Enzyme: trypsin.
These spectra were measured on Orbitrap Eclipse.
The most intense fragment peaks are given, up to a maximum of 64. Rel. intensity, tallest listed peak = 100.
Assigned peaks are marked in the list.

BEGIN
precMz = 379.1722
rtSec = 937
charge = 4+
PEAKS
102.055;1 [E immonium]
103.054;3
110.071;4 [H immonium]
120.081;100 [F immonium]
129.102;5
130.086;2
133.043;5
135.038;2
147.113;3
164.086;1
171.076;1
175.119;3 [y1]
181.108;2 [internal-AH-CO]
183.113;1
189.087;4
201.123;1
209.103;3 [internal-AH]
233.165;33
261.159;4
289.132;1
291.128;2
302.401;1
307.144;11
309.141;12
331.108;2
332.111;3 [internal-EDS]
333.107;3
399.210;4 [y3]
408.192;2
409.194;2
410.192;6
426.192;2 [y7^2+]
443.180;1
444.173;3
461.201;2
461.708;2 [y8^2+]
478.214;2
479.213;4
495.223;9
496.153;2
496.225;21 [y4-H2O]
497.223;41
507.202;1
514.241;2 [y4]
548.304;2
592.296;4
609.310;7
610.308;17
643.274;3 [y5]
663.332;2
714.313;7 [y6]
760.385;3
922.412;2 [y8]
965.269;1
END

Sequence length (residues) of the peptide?
13 residues.

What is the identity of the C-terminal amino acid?
It is arginine (R).

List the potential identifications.
FSEEVAHAEDSHR (99%)

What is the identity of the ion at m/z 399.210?
For m/z 399.210, the assignment is y3: the last 3 residues (SHR), charge 1+.

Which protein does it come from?
Uncharacterized protein (TGME49_217680, S8EUV4), residues 1011 to 1023.

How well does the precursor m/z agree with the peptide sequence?
Error +0.2 ppm vs. calculated m/z 379.1721.

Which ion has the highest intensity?
The ion F immonium accounts for m/z 120.081: the immonium ion of phenylalanine.